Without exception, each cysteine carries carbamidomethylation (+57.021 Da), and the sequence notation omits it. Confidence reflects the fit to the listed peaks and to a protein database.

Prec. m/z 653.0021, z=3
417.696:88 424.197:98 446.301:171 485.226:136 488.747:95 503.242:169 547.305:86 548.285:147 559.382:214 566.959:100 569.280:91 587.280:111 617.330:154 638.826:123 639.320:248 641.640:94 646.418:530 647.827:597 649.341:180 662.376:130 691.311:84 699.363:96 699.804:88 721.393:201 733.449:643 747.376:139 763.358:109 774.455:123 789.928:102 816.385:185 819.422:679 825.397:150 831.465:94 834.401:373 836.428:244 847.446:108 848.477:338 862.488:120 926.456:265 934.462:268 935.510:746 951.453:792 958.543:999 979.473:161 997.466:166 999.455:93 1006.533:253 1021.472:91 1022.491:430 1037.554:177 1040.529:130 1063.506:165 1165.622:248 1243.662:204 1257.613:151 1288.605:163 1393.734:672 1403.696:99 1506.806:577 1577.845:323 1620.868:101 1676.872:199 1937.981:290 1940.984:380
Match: NGSIHLVDDASDSSIVTVK
ID confidence: firm, 99%
Modified residues: none
Molecular formula: C82H137N23O32
Calculated mass: 1955.9800 Da
Error: +2.3 ppm
Explained intensity: 31%
Bonds covered: 9 of 18
Measured neutral mass: 1955.984 Da
Order not fixed by the main ion series: N1-V7, V16-K19
Annotation: b9 951.453, y9 935.510, y7 733.449, y6 646.418, b10 1022.491, y8 848.477, y10 1006.533, b8 836.428, y5 559.382, b7 721.393, y4 446.301, b10-NH3^2+ 503.242, b14^2+ 699.804

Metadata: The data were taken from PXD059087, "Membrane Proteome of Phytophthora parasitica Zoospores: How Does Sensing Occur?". The biological material was derived from Phytophthora nicotianae. Sample details: material: zoospore flagella membrane fraction; time: zoospore stage; medium: V8 liquid medium, then 2% water agar for 7 days, zoospores released in water; extract: membrane-enriched (Mem-PER), SDS-PAGE gel band in-gel tryptic digest. Peptides were produced with trypsin as the protease. The instrument in this experiment was timsTOF Pro.